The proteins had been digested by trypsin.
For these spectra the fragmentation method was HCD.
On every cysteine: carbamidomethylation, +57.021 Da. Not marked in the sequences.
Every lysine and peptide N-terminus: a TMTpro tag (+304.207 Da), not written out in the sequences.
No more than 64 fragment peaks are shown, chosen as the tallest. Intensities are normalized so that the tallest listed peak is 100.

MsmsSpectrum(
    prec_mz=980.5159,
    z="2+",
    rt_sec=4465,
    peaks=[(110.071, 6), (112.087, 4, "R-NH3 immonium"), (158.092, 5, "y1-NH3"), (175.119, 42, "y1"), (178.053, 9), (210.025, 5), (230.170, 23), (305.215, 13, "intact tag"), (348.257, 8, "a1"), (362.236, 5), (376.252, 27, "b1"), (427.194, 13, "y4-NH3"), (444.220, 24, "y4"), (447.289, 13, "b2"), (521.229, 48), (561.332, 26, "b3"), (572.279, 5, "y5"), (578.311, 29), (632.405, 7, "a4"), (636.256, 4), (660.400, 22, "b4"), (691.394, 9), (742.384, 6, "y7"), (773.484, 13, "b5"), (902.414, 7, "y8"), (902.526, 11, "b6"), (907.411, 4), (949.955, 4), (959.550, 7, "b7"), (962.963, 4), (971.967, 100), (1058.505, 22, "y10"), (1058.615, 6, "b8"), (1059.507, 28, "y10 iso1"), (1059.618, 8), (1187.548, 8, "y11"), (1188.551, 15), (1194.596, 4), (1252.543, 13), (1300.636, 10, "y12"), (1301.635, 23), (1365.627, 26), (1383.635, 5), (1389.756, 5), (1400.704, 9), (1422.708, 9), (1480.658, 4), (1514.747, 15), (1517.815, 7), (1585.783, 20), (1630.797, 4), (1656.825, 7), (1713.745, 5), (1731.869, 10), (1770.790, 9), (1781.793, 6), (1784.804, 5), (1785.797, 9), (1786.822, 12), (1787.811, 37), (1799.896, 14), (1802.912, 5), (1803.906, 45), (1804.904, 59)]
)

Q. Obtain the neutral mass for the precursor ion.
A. Neutral mass: 1959.017 Da; formula: (m/z − 1.00728) × 2.

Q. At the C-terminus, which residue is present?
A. Arginine (R)

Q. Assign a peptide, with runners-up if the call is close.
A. {"AANVLEGVCGLQPGDR": "near certain"}

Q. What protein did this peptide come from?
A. Acyl-coenzyme A synthetase ACSM5, mitochondrial (Acsm5, Q8BGA8, Mus musculus), residues 101 to 116.

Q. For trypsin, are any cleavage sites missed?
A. No.

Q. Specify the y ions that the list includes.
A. y1, y4, y5, y7, y8, y10, y11 and y12.